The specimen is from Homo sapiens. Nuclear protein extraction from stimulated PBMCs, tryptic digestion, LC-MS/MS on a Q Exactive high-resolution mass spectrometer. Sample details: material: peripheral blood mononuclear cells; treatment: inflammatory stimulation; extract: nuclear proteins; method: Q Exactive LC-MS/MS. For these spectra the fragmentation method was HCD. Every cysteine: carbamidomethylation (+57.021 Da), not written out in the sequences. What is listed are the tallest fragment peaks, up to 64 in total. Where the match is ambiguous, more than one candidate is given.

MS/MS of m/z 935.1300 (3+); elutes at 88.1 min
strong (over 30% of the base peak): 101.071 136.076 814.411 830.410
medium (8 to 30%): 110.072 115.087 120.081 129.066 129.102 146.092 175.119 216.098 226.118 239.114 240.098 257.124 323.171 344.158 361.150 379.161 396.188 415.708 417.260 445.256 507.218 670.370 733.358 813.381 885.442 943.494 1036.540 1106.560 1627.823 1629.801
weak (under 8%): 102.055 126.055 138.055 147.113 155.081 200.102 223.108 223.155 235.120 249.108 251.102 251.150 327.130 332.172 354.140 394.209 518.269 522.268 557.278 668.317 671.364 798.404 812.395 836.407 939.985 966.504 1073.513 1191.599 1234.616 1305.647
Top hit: YSQQPQPPHLPPQAQYLPSQSQQR
Reliability: 0.90
Modified residues: none
Monoisotopic mass: 2802.3838 Da
Mass error: -5.6 ppm
Protein match: AT-rich interactive domain-containing protein 1B (ARID1B, Q8NFD5)
Protein positions: 684-707
Peaks accounted for: {"101.071": "immonium Q", "110.072": "immonium H", "136.076": "immonium Y", "175.119": "y1", "200.102": "internal QA", "216.098": "internal SQ", "223.108": "a2", "223.155": "internal HL-CO", "226.118": "internal QP", "235.120": "internal PH", "251.102": "b2", "251.150": "internal HL", "257.124": "internal QQ", "323.171": "internal PQP", "332.172": "internal PPH", "344.158": "internal SQQ", "361.150": "b3-H2O", "379.161": "b3", "394.209": "internal PPQA", "415.708": "y7++", "445.256": "internal PPHL", "507.218": "b4", "518.269": "y4", "522.268": "internal PPQAQ", "670.370": "internal PQPPHL", "733.358": "y6", "812.395": "y7-H2O", "813.381": "y7-NH3", "814.411": "y14++", "830.410": "y7", "943.494": "y8", "1036.540": "y18++", "1106.560": "y9", "1234.616": "y10", "1305.647": "y11", "1627.823": "y14"}